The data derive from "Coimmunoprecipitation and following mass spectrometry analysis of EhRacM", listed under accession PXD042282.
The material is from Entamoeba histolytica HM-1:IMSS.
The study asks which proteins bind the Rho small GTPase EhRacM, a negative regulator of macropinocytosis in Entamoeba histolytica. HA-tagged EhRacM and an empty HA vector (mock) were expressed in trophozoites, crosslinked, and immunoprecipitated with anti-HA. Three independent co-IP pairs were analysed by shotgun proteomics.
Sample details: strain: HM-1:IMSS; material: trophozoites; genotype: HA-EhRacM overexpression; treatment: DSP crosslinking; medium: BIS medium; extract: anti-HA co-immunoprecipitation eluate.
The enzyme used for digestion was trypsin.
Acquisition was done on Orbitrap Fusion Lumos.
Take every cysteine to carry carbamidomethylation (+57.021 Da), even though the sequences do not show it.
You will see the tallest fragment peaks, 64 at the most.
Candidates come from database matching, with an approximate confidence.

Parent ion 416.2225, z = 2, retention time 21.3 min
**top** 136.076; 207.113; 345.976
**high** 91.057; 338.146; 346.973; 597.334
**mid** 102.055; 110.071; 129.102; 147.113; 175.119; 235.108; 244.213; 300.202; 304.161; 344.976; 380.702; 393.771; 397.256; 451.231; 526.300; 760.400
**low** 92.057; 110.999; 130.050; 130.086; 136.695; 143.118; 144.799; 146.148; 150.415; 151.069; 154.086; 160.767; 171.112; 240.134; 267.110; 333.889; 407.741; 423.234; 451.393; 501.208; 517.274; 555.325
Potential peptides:
  AYAEHLK 99%
PTMs: none
Precursor error: +2.2 ppm
Matched intensity: 57%
Cleavages seen: 5 of 6
Measured neutral mass: 830.430 Da
Peak assignments: 147.113 -> y(1), 397.256 -> y(3), 526.300 -> y(4), 597.334 -> y(5), 760.400 -> y(6), 380.702 -> y(6)^2+, 235.108 -> b(2), 129.102 -> y(1)-18, 130.086 -> y(1)-17, 207.113 -> a(2), 267.110 -> internal EH, 338.146 -> internal AEH, 451.231 -> internal AEHL, 501.208 -> internal YAEH, 102.055 -> Imm-E, 110.071 -> Imm-H, 136.076 -> Imm-Y